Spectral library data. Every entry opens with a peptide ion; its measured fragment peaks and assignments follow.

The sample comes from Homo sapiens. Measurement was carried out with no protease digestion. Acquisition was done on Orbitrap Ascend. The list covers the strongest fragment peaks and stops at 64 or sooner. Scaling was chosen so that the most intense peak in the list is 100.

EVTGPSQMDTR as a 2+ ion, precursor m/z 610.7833
<peak mz="110.071" i="3"/>
<peak mz="120.081" i="4"/>
<peak mz="129.102" i="4"/>
<peak mz="136.076" i="3"/>
<peak mz="136.581" i="1"/>
<peak mz="138.055" i="3"/>
<peak mz="149.045" i="5"/>
<peak mz="173.129" i="3"/>
<peak mz="175.119" i="2"/> [y1]
<peak mz="182.004" i="1"/>
<peak mz="183.113" i="6"/>
<peak mz="187.109" i="1"/>
<peak mz="193.097" i="2"/>
<peak mz="201.123" i="12"/> [a2]
<peak mz="203.103" i="2"/>
<peak mz="221.085" i="25"/>
<peak mz="222.063" i="2"/>
<peak mz="225.043" i="1"/>
<peak mz="229.119" i="3"/> [b2]
<peak mz="231.098" i="2"/>
<peak mz="240.134" i="2"/>
<peak mz="248.332" i="2"/>
<peak mz="268.979" i="2"/>
<peak mz="276.167" i="10"/> [y2]
<peak mz="281.051" i="16"/>
<peak mz="285.010" i="8"/>
<peak mz="294.147" i="2"/>
<peak mz="299.062" i="4"/>
<peak mz="312.156" i="5"/> [b3-18]
<peak mz="338.181" i="2"/>
<peak mz="355.070" i="100"/>
<peak mz="371.102" i="3"/>
<peak mz="380.189" i="2"/>
<peak mz="397.221" i="2"/>
<peak mz="400.983" i="4"/>
<peak mz="415.037" i="9"/>
<peak mz="417.693" i="11"/> [y7^2+]
<peak mz="418.996" i="2"/>
<peak mz="446.203" i="4"/> [y8^2+]
<peak mz="452.663" i="2"/>
<peak mz="463.397" i="2"/>
<peak mz="487.726" i="2"/> [y9-18^2+]
<peak mz="513.203" i="2"/>
<peak mz="520.172" i="2"/>
<peak mz="522.234" i="6"/> [y4]
<peak mz="556.066" i="2"/>
<peak mz="559.223" i="2"/>
<peak mz="601.813" i="8"/>
<peak mz="602.273" i="4"/> [precursor-17^2+]
<peak mz="650.292" i="4"/> [y5]
<peak mz="737.327" i="5"/> [y6]
<peak mz="742.424" i="7"/>
<peak mz="791.378" i="2"/>
<peak mz="800.770" i="2"/>
<peak mz="834.380" i="12"/> [y7]
<peak mz="843.469" i="3"/>
<peak mz="861.465" i="2"/>
<peak mz="891.397" i="18"/> [y8]
<peak mz="906.403" i="3"/>
<peak mz="992.449" i="33"/> [y9]
<peak mz="996.995" i="3"/>
<peak mz="1019.507" i="4"/>
<peak mz="1020.497" i="3"/>
<peak mz="1220.627" i="38"/>
Match confidence: 0.99

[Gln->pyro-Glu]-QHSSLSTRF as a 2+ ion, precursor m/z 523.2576
<peak mz="110.071" i="8"/> [Imm-H]
<peak mz="120.081" i="9"/> [Imm-F]
<peak mz="129.102" i="5"/>
<peak mz="132.102" i="4"/>
<peak mz="136.076" i="6"/>
<peak mz="166.086" i="4"/> [y1]
<peak mz="175.119" i="8"/>
<peak mz="183.113" i="24"/>
<peak mz="187.108" i="5"/>
<peak mz="201.123" i="26"/>
<peak mz="207.098" i="6"/>
<peak mz="211.108" i="4"/>
<peak mz="221.103" i="31"/> [a2]
<peak mz="229.118" i="5"/>
<peak mz="244.093" i="6"/>
<peak mz="246.156" i="11"/>
<peak mz="249.099" i="57"/> [b2]
<peak mz="267.109" i="7"/>
<peak mz="285.047" i="4"/>
<peak mz="322.189" i="3"/> [y2]
<peak mz="325.151" i="5"/>
<peak mz="336.131" i="21"/> [b3]
<peak mz="338.146" i="5"/>
<peak mz="351.157" i="4"/>
<peak mz="359.241" i="19"/>
<peak mz="405.152" i="15"/> [b4-18]
<peak mz="419.034" i="4"/>
<peak mz="423.161" i="6"/> [b4]
<peak mz="423.235" i="6"/> [y3]
<peak mz="461.251" i="6"/>
<peak mz="470.266" i="5"/>
<peak mz="472.323" i="12"/>
<peak mz="473.736" i="4"/>
<peak mz="474.804" i="5"/>
<peak mz="479.261" i="23"/>
<peak mz="490.242" i="5"/>
<peak mz="501.206" i="5"/>
<peak mz="510.268" i="43"/> [y4]
<peak mz="518.238" i="7"/> [b5-18]
<peak mz="555.206" i="6"/>
<peak mz="565.091" i="8"/>
<peak mz="587.351" i="16"/>
<peak mz="623.352" i="21"/> [y5]
<peak mz="650.347" i="5"/>
<peak mz="689.396" i="13"/>
<peak mz="702.377" i="14"/>
<peak mz="710.385" i="36"/> [y6]
<peak mz="717.426" i="5"/>
<peak mz="719.351" i="7"/>
<peak mz="724.412" i="4"/>
<peak mz="725.415" i="10"/>
<peak mz="779.403" i="4"/> [y7-18]
<peak mz="784.327" i="5"/>
<peak mz="797.416" i="93"/> [y7]
<peak mz="799.392" i="6"/>
<peak mz="802.479" i="13"/>
<peak mz="810.507" i="6"/>
<peak mz="816.421" i="51"/>
<peak mz="818.420" i="8"/>
<peak mz="838.498" i="15"/>
<peak mz="880.427" i="20"/> [b8]
<peak mz="1009.483" i="16"/>
<peak mz="1027.491" i="57"/>
<peak mz="1045.508" i="100"/> [precursor]
Match confidence: 0.99

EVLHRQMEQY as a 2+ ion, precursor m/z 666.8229
<peak mz="110.072" i="3"/> [Imm-H]
<peak mz="136.076" i="5"/> [Imm-Y]
<peak mz="149.045" i="3"/>
<peak mz="165.055" i="2"/>
<peak mz="182.082" i="3"/> [y1]
<peak mz="183.113" i="4"/>
<peak mz="201.124" i="14"/> [a2]
<peak mz="211.108" i="1"/> [b2-18]
<peak mz="221.084" i="4"/>
<peak mz="225.043" i="2"/>
<peak mz="229.118" i="5"/> [b2]
<peak mz="240.098" i="2"/>
<peak mz="247.108" i="2"/>
<peak mz="281.051" i="2"/>
<peak mz="285.009" i="1"/>
<peak mz="292.130" i="8"/> [y2-18]
<peak mz="293.114" i="5"/> [y2-17]
<peak mz="310.140" i="3"/> [y2]
<peak mz="341.018" i="20"/>
<peak mz="355.070" i="10"/>
<peak mz="359.029" i="10"/>
<peak mz="382.214" i="2"/> [b6^2+]
<peak mz="398.200" i="1"/>
<peak mz="406.714" i="1"/>
<peak mz="409.735" i="1"/>
<peak mz="429.090" i="13"/>
<peak mz="433.256" i="2"/>
<peak mz="461.253" i="1"/> [b4-18]
<peak mz="487.711" i="2"/> [y7-17^2+]
<peak mz="498.256" i="1"/>
<peak mz="511.767" i="2"/>
<peak mz="585.290" i="4"/>
<peak mz="602.801" i="2"/>
<peak mz="617.353" i="1"/> [b5-18]
<peak mz="618.341" i="4"/> [b5-17]
<peak mz="635.363" i="4"/> [b5]
<peak mz="739.833" i="1"/>
<peak mz="745.407" i="6"/> [b6-18]
<peak mz="763.420" i="3"/> [b6]
<peak mz="787.402" i="1"/>
<peak mz="795.395" i="2"/>
<peak mz="810.369" i="9"/>
<peak mz="837.359" i="2"/> [y6-17]
<peak mz="854.384" i="13"/> [y6]
<peak mz="866.465" i="2"/> [a7]
<peak mz="876.461" i="1"/>
<peak mz="894.462" i="12"/> [b7]
<peak mz="923.452" i="9"/>
<peak mz="945.471" i="2"/>
<peak mz="974.422" i="2"/> [y7-17]
<peak mz="991.443" i="30"/> [y7]
<peak mz="995.510" i="3"/> [a8]
<peak mz="1005.492" i="17"/> [b8-18]
<peak mz="1023.505" i="31"/> [b8]
<peak mz="1040.519" i="7"/>
<peak mz="1087.509" i="5"/> [y8-17]
<peak mz="1104.528" i="30"/> [y8]
<peak mz="1123.569" i="7"/> [a9]
<peak mz="1133.551" i="22"/> [b9-18]
<peak mz="1151.562" i="38"/> [b9]
<peak mz="1297.604" i="9"/>
<peak mz="1314.627" i="48"/>
<peak mz="1332.636" i="100"/> [precursor]
<peak mz="1755.771" i="3"/>
Match confidence: 0.99

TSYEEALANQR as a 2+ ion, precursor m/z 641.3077
<peak mz="112.770" i="2"/>
<peak mz="116.071" i="4"/>
<peak mz="119.049" i="4"/>
<peak mz="120.081" i="5"/>
<peak mz="123.642" i="2"/>
<peak mz="129.102" i="3"/>
<peak mz="136.076" i="64"/> [Imm-Y]
<peak mz="143.082" i="4"/>
<peak mz="160.885" i="3"/>
<peak mz="161.092" i="13"/> [a2]
<peak mz="175.119" i="8"/> [y1]
<peak mz="182.082" i="7"/>
<peak mz="185.093" i="3"/>
<peak mz="189.087" i="11"/> [b2]
<peak mz="222.810" i="3"/>
<peak mz="223.108" i="9"/>
<peak mz="226.119" i="5"/>
<peak mz="249.263" i="3"/>
<peak mz="259.093" i="4"/> [internal EE]
<peak mz="265.119" i="12"/> [internal YE-28]
<peak mz="282.111" i="3"/>
<peak mz="283.128" i="4"/>
<peak mz="286.176" i="3"/>
<peak mz="293.114" i="16"/> [internal YE]
<peak mz="303.178" i="7"/> [y2]
<peak mz="317.131" i="3"/>
<peak mz="330.130" i="3"/> [internal EEA]
<peak mz="334.141" i="20"/> [b3-18]
<peak mz="417.220" i="31"/> [y3]
<peak mz="422.157" i="8"/> [internal YEE]
<peak mz="453.201" i="5"/>
<peak mz="456.275" i="4"/>
<peak mz="459.577" i="4"/>
<peak mz="471.230" i="6"/> [y4-17]
<peak mz="474.286" i="10"/>
<peak mz="488.258" i="69"/> [y4]
<peak mz="540.302" i="29"/>
<peak mz="574.225" i="6"/>
<peak mz="601.342" i="69"/> [y5]
<peak mz="623.339" i="10"/>
<peak mz="633.293" i="1"/>
<peak mz="663.268" i="5"/> [b6-18]
<peak mz="672.379" i="76"/> [y6]
<peak mz="681.267" i="7"/> [b6]
<peak mz="801.423" i="100"/> [y7]
<peak mz="838.471" i="5"/>
<peak mz="912.454" i="14"/> [y8-18]
<peak mz="930.465" i="61"/> [y8]
<peak mz="1093.528" i="55"/> [y9]
<peak mz="1264.589" i="12"/>
<peak mz="1282.711" i="99"/>
Match confidence: 0.99